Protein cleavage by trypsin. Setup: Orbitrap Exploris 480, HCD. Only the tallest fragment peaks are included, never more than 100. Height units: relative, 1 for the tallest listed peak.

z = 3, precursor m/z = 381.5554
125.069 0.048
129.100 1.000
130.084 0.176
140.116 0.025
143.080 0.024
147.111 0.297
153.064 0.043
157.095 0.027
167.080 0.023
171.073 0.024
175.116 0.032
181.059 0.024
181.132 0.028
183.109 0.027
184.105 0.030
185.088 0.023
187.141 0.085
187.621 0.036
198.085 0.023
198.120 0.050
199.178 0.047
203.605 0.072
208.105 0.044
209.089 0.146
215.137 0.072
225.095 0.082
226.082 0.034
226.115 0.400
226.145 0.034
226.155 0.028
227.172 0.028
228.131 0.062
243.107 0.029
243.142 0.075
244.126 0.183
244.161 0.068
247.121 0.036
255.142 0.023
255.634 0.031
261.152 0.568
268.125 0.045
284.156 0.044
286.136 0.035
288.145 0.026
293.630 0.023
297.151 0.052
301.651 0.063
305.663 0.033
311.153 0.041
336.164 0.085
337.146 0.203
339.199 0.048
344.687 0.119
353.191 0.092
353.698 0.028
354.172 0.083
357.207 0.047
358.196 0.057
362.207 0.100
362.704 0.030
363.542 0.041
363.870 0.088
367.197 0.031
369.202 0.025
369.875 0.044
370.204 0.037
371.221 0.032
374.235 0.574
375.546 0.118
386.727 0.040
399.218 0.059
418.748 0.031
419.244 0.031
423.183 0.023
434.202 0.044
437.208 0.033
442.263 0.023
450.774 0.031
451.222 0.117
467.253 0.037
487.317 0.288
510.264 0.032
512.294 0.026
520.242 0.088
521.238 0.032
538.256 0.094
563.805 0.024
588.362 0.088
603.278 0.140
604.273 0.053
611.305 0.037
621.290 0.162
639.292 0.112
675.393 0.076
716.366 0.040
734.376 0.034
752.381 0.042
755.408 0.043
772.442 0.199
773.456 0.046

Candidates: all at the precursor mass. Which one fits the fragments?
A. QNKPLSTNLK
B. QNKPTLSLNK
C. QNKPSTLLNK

QNKPSTLLNK (C). b and y ion matches: 8 for A, 9 for B and 12 for C.

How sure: 99%
Peak labels:
y1-H2O	129.10
y1-NH3	130.08
y1	147.11
int PS-CO	157.10
int PS-H2O	167.08
int PS	185.09
int TL-CO	187.14
y3++	187.62
int LL-CO	199.18
int TL	215.14
b2-H2O	225.10
b2-NH3	226.08
b4-NH3++	226.12
int LL	227.17
int LN	228.13
b2	243.11
y2-H2O	243.14
y2-NH3	244.13
y4++	244.16
y2	261.15
int PST-H2O	268.13
int PST	286.14
b3-H2O	353.19
b3-NH3	354.17
y3-NH3	357.21
y3	374.24
precursor-H2O+++	375.55
y7++	386.73
int PSTL	399.22
y8-NH3++	442.26
y8++	450.77
b4-NH3	451.22
y4	487.32
b5-NH3	538.26
y5	588.36
y6	675.39
b7-NH3	752.38
y7	772.44